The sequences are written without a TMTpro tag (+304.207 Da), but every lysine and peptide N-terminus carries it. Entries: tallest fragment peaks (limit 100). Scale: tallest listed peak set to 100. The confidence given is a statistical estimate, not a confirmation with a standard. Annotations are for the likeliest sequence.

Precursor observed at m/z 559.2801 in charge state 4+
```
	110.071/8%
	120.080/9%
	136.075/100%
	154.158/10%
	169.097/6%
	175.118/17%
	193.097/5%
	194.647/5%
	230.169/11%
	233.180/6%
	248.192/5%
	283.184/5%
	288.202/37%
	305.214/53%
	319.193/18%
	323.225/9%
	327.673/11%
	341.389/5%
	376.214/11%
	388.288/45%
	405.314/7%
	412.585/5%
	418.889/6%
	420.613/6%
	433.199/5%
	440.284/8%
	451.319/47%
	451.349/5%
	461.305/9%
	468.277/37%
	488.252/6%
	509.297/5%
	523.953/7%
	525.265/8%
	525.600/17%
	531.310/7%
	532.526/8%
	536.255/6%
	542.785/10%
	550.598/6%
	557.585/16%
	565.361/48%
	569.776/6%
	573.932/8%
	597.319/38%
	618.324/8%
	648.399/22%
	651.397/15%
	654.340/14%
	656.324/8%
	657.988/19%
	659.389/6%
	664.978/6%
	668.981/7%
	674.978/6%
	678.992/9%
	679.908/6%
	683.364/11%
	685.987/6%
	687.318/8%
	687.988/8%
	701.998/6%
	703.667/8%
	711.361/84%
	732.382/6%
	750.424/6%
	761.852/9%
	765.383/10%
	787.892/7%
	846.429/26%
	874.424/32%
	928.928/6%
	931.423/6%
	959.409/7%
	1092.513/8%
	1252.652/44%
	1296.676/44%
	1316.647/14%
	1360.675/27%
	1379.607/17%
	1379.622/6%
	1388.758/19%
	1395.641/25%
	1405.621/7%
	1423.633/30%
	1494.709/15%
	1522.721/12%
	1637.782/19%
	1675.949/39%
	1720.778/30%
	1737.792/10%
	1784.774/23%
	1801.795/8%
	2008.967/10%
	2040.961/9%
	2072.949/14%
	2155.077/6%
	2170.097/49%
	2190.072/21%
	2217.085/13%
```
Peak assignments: 451.32: y1 +K; 565.36: y2 +N; 283.18: y2(2+); 1360.68: y9; 1637.78: y12 +GGY; 468.28: b1 +Y; 597.32: b2 +E; 654.34: b3 +G; 711.36: b4 +G; 874.42: b5 +Y; 1423.63: b10; 648.40: y3-CH4SO; 1296.68: y9-CH4SO; 1405.62: b10-H2O; 440.28: a1; 683.36: a4; 846.43: a5; 1395.64: a10; 136.08: imm Y; 305.21: tag ion
Candidates:
#1 YEGGYPALTEVM(+15.99)NK with a calcium ion in place of two protons (+37.947 Da) (unlocalised) (prob. 0.90)
Protein: Protein NipSnap homolog 2 (Nipsnap2, O55126)
Location: 125-138
Organism: Mus musculus

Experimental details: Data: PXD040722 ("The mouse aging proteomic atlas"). Organism: Mus musculus. Conditions of this sample: strain: C57BL/6J; genotype: wild type; mixed in run: ages 6, 15, 24 and 30 months. Digestion protease: trypsin. The instrument in this experiment was Orbitrap Fusion Lumos.